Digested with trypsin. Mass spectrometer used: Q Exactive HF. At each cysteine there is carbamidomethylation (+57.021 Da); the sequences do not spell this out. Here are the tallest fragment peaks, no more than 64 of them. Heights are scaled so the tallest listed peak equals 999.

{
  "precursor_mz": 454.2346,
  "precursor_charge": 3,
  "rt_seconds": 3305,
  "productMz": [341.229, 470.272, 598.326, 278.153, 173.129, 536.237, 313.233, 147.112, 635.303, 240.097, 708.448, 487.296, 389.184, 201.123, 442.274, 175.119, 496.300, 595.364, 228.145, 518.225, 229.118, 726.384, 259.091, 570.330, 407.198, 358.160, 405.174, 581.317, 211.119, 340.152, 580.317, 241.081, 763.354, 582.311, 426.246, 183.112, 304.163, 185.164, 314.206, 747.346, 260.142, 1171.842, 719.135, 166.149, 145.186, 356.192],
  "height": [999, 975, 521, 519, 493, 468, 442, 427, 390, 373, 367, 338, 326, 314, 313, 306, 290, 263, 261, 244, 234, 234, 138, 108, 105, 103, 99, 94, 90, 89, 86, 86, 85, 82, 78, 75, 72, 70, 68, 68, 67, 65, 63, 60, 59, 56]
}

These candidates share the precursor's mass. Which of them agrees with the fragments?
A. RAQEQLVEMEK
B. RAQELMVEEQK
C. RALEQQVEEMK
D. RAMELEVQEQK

C, i.e. RALEQQVEEMK. Count of matched b and y ions: 6 for A, 4 for B, 11 for C and 2 for D.

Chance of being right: 0.99
What each peak is: 147.112: y1 | 201.123: int VE-CO | 211.119: b2-NH3 | 228.145: b2 | 229.118: int VE | 241.081: int EE-H2O | 259.091: int EE | 260.142: y2-H2O | 278.153: y2 | 313.233: a3 | 340.152: int VEE-H2O | 341.229: b3 | 356.192: int QQV | 358.160: int VEE | 389.184: y3-H2O | 407.198: y3 | 442.274: a4 | 470.272: b4 | 518.225: y4-H2O | 536.237: y4 | 580.317: b5-H2O | 598.326: b5 | 635.303: y5 | 726.384: b6 | 763.354: y6